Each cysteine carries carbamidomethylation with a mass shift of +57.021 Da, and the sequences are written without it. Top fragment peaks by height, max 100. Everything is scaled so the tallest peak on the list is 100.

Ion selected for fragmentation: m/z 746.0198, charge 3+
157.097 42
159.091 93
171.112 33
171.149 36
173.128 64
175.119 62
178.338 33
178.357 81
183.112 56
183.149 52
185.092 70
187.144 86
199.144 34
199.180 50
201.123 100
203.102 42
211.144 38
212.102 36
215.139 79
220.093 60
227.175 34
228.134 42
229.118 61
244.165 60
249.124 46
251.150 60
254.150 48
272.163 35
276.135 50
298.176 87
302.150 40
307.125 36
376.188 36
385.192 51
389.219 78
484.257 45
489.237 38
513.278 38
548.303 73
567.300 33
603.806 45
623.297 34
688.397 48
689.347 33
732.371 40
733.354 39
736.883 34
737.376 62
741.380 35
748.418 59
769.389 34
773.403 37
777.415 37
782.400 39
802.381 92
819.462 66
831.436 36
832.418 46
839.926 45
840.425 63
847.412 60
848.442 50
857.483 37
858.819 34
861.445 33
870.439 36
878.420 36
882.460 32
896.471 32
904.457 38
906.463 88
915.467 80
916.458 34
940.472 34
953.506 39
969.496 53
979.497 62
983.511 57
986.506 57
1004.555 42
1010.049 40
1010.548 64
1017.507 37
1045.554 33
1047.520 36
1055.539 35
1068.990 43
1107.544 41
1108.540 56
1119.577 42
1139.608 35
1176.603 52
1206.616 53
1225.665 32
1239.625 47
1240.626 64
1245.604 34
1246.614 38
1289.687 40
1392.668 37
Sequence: VGGGSNAMGLFHEFVNDTEVR (confidence 90%)
Modifications: none | Formula: C96H146N28O32S | Monoisotopic mass: 2235.0379 Da | Precursor mass error: -0.1 ppm | Backbone bonds with an ion: 10 of 20 | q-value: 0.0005 | Precursor neutral mass: 2235.038 Da | Termini: one end was not made by the enzyme
Identified fragments:
ion	m/z
b2	157.097
y1	175.119
y10(2+)	623.297
y6	733.354
y7	832.418
y14(2+)	847.412
y8	979.497
y20(2+)	1068.990
y9	1108.540
y10	1245.604
y10 isotope	1246.614
y11	1392.668

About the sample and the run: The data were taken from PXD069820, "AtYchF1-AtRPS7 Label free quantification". Organism of origin: Arabidopsis thaliana. Conditions of this sample: material: whole seedlings; time: 11 days old. The peptides result from digestion with trypsin. Instrument: Orbitrap Fusion Lumos, HCD.